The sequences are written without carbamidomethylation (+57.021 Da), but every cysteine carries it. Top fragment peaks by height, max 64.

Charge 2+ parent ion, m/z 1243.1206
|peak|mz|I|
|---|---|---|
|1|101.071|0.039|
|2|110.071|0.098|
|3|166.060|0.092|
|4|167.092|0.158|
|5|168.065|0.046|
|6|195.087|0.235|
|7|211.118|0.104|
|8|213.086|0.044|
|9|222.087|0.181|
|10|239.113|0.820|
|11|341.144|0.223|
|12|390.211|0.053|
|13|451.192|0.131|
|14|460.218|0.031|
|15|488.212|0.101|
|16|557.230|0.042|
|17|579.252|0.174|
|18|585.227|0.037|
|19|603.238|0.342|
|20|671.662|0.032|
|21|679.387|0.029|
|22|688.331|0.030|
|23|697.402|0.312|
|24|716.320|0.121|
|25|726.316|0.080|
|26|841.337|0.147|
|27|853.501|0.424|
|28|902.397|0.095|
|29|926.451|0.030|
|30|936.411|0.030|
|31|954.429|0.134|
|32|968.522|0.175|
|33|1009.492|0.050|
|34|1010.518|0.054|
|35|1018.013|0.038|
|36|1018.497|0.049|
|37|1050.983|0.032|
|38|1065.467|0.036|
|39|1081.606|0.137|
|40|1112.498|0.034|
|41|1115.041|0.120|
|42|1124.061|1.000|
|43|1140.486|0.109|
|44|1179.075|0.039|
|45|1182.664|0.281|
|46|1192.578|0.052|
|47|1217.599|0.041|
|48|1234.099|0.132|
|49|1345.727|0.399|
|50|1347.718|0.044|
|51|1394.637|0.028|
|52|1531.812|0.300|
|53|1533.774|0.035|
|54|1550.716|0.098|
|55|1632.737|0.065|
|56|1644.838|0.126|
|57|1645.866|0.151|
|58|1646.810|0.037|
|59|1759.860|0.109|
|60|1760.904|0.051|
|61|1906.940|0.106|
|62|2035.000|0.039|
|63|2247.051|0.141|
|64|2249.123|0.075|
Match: THPDQFN(+0.98)LWYTLDRPPIGWK
Assignment confidence: 99%
Chemical formula: C118H165N29O31
Calculated mass: 2484.2226 Da
Species: Homo sapiens
Order not shown by the fragments: P3-D4, P15-I17, G18-K20
Ion assignments: {"y3+ +GWK": 390.211, "y6+ +PPI": 697.402, "y7+ +R": 853.501, "y8+ +D": 968.522, "y9+ +L": 1081.606, "y10+ +T": 1182.664, "y11+ +Y": 1345.727, "y12+ +W": 1531.812, "y16++": 1018.013, "y18++ +PD": 1124.061, "y19++ +H": 1192.578, "b2+ +TH": 239.113, "b4+ +PD": 451.192, "b5+ +Q": 579.252, "b6+ +F": 726.316, "b7+ +N(+0.98)": 841.337, "b8+ +L": 954.429, "b13+": 1632.737, "y18-H2O++": 1115.041, "b8-H2O+": 936.411, "a2+": 211.118, "parent-H2O++": 1234.099, "int. PD": 213.086, "int. PDQ": 341.144, "int. PDQF": 488.212, "int. PDQFN(+0.98)": 603.238, "int. PDQFN(+0.98)L": 716.320, "Q immonium": 101.071, "H immonium": 110.071}

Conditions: The biological material was derived from Homo sapiens. The protease used was trypsin. Precursors were fragmented using HCD.